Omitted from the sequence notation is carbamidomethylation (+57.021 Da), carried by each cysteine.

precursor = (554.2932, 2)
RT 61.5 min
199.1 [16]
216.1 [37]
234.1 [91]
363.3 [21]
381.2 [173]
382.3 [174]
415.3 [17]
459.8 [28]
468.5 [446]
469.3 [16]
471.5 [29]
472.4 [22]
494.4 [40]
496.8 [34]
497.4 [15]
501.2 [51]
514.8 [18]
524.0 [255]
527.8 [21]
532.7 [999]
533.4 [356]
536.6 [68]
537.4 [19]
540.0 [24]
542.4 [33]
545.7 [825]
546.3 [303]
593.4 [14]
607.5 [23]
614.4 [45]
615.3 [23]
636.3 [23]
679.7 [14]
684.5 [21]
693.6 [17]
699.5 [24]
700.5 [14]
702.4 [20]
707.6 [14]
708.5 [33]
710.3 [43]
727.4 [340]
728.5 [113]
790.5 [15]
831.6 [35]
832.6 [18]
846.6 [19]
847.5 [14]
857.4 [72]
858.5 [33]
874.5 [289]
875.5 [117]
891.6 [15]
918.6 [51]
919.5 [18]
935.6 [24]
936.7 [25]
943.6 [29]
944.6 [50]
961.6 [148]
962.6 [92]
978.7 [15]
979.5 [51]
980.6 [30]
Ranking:
- [Carbamyl]-EGDRIIFSK	fairly high
Formula: C48H78N14O16 | Calculated monoisotopic mass: 1106.5720 Da | Error: -0.2 ppm | Matched intensity: 56% | Bonds covered: 7 of 8 | Precursor neutral mass: 1106.572 Da
Matched peaks:
mz,ion
234.1,y2
381.2,y3
494.4,y4
607.5,y5
382.3,y6 2+
935.6,y8
468.5,y8 2+
501.2,b4
614.4,b5
727.4,b6
874.5,b7
961.6,b8
216.1,y2-H2O
363.3,y3-H2O
918.6,y8-NH3
710.3,b6-NH3
857.4,b7-NH3
943.6,b8-H2O
944.6,b8-NH3
699.5,a6
545.7,p-H2O 2+
615.3,b5 iso1
728.5,b6 iso1
858.5,b7-NH3 iso1
875.5,b7 iso1
919.5,y8-NH3 iso1
962.6,b8 iso1

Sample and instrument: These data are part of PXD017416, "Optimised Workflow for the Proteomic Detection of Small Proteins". Sample from Bacillus subtilis subsp. subtilis str. 168. Sample conditions: strain: 168 trp+; material: cells; extract: Lys-C digest; method: LTQ Orbitrap Elite, CID. Method used for fragmentation: CID. Fragment masses are of low resolution, good to about 0.5 m/z.